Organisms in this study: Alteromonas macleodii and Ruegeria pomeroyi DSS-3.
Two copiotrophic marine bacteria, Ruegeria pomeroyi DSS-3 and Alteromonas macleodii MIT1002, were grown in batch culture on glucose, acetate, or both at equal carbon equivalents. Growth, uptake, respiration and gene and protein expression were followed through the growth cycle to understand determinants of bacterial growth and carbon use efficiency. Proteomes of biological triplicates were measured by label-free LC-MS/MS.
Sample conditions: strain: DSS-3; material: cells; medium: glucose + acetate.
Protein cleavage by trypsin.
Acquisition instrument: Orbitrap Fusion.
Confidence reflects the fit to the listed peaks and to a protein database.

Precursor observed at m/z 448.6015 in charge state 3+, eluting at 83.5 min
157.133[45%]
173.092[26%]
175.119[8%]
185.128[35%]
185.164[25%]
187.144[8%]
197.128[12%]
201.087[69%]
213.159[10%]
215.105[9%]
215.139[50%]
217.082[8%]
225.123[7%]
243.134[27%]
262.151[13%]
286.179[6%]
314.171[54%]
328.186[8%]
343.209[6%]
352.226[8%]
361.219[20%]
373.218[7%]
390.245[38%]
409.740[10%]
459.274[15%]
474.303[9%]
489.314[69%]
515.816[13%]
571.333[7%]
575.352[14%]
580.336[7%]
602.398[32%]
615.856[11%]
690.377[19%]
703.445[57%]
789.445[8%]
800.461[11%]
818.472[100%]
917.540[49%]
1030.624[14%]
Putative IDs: {"IAELVDTLVSRK": "almost certain, 99%"}
Mods: none
Mass error: +0.5 ppm
Explained intensity: 89%
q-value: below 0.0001
From protein: Manganese ABC transporter, periplasmic protein (sitA, Q5LN46)
Location: 224-235
Neutral mass: 1342.783 Da
Order not fixed by the main ion series: S10-K12
Fragment assignments:
390.245  y3
489.314  y4
602.398  y5
703.445  y6
352.226  y6^2
818.472  y7
409.740  y7^2
917.540  y8
459.274  y8^2
1030.624  y9
515.816  y9^2
580.336  y10^2
615.856  y11^2
185.128  b2
314.171  b3
373.218  y3-NH3
800.461  y7-H2O
571.333  y10-H2O^2
157.133  a2
286.179  a3
173.092  int AE-CO
185.164  int LV-CO
187.144  int TL-CO
197.128  int TL-H2O
201.087  int AE
213.159  int LV
215.139  int TL
217.082  int DT
225.123  int EL-H2O
243.134  int EL
328.186  int LVD
343.209  int VSR